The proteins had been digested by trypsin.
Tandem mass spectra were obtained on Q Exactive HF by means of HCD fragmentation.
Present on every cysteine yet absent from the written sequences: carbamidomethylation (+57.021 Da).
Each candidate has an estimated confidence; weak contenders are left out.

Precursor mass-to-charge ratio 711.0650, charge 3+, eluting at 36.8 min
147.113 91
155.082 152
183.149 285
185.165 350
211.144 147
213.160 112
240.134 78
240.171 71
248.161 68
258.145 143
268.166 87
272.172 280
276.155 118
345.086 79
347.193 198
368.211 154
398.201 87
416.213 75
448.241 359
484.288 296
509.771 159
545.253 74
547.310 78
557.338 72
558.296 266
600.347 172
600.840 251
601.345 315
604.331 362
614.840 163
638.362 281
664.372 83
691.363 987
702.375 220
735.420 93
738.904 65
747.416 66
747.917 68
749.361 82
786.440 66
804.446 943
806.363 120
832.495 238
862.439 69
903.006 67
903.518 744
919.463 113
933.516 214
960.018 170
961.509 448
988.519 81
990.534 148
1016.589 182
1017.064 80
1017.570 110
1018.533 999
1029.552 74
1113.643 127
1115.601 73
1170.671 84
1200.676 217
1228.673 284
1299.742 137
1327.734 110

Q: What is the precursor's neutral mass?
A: It comes to 2130.173 Da, via (m/z − 1.00728) × 3.

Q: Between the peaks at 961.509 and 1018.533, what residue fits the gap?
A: Here the gap is 57.024, a match for glycine (G) with its residue mass of 57.021.

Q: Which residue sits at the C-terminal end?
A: Lysine (K).

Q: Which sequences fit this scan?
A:
1) VLDRPGPPEGPIVISGVTAEK (prob. 99%)

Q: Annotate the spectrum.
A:
147.113,y1
155.082,internal-PG
183.149,internal-PI-CO
185.165,a2
211.144,internal-PI
213.160,b2
258.145,y2-H2O
268.166,internal-GPI
276.155,y2
347.193,y3
368.211,b7²⁺
448.241,y4
484.288,b4
509.771,b10²⁺
547.310,y5
558.296,b11²⁺
604.331,y6
614.840,b12²⁺
638.362,b6
664.372,b13²⁺
691.363,y7
735.420,b7
738.904,y15-NH3²⁺
747.416,y15²⁺
747.917,y15²⁺ M+1
786.440,y8-H2O
804.446,y8
903.518,y9
933.516,a9
960.018,y19²⁺
961.509,b9
990.534,a10
1018.533,b10
1113.643,y11
1170.671,y12
1200.676,a12
1228.673,b12
1299.742,a13
1327.734,b13